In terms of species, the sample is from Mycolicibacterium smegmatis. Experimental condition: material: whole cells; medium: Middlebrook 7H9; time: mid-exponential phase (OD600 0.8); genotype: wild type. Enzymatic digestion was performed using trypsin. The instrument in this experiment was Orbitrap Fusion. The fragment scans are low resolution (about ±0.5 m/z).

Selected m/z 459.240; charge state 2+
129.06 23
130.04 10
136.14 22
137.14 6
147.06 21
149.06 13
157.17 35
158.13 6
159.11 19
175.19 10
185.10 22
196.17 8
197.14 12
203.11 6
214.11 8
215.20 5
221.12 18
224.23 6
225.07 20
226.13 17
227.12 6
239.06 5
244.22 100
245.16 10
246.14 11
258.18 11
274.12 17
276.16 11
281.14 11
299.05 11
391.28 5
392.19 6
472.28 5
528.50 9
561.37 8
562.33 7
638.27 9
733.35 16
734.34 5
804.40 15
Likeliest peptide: IASWTDPK [very high]
Intensity explained: 45%; Cleavages seen: 3 of 7; Precursor neutral mass: 916.465 Da; Order not fixed by the main ion series: S3-P7
Interpreted peaks: 129.06 y1-H2O | 147.06 y1 | 157.17 a2 | 159.11 imm. W | 185.10 b2 | 244.22 y2 or a3 | 733.35 y6 | 734.34 y6 isotope | 804.40 y7